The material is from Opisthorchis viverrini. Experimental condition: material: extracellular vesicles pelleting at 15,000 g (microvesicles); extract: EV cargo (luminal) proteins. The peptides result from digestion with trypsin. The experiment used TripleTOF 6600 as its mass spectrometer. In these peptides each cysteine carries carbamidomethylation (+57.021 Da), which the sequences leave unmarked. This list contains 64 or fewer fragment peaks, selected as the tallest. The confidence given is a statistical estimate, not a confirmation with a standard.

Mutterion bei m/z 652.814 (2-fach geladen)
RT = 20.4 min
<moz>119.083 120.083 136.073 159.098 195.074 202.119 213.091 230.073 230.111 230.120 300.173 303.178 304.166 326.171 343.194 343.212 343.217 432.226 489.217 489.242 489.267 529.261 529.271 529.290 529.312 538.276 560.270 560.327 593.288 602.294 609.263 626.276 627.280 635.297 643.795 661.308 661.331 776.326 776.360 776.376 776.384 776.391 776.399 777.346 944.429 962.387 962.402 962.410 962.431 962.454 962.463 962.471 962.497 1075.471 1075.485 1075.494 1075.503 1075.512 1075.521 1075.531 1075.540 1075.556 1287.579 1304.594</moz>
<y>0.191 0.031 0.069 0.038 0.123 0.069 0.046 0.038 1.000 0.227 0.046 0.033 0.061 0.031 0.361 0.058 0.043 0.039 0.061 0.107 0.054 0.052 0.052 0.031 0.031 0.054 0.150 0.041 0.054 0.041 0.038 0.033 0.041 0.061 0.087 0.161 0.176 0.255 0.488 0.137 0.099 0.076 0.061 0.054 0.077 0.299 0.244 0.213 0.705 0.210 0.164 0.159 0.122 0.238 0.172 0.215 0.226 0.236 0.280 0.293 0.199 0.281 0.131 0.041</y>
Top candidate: TQIWDTAGQER, probability 0.99
Modifications: none | Calculated monoisotopic mass: 1303.6157 Da | Explained intensity: 40% | Cleavages seen: 9 of 10
Fragment matches:
- a2, 202.119
- b2-NH3, 213.091
- b2, 230.111
- y2, 304.166
- b3-NH3, 326.171
- b3, 343.194
- y3, 432.226
- y4, 489.242
- y9-H2O++, 529.261
- b4, 529.271
- y5, 560.270
- y10-H2O++, 593.288
- y10++, 602.294
- b5-NH3, 627.280
- y6, 661.331
- y7, 776.360
- y8-H2O, 944.429
- y8, 962.431
- y9, 1075.512